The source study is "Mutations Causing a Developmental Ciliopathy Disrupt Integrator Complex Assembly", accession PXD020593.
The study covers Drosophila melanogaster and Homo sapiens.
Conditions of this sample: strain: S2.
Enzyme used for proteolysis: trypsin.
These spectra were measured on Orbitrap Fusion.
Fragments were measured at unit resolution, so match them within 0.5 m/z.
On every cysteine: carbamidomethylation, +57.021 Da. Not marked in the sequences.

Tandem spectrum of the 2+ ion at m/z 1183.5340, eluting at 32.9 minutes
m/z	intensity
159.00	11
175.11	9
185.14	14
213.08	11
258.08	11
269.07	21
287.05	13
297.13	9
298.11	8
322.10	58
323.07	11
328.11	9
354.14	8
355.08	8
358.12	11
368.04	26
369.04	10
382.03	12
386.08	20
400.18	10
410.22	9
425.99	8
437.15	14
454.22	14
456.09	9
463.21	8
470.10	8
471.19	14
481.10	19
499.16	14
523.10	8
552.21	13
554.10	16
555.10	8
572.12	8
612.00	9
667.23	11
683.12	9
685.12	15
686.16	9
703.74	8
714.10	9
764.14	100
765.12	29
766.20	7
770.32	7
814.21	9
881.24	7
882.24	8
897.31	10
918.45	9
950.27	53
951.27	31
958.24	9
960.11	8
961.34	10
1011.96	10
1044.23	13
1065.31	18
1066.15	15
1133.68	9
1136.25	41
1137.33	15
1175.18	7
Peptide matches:
1) IAGGTVWEDTSLADWPDDDFR (99%)
Formula: C105H148N26O37
Theoretical neutral mass: 2365.0499 Da
Precursor error: +1.5 ppm
Ions assigned:
  159.00 W immonium
  175.11 y1
  185.14 b2
  322.10 y2
  382.03 b5-H2O
  400.18 b5
  437.15 y3
  471.19 a6
  481.10 b6-H2O
  499.16 b6
  552.21 y4
  667.23 y5 or b7-H2O
  685.12 b7
  764.14 y6
  765.12 y6 isotope
  814.21 b8
  950.27 y7
  951.27 y7 isotope
  1065.31 y8
  1066.15 y8 isotope
  1136.25 y9
  1137.33 y9 isotope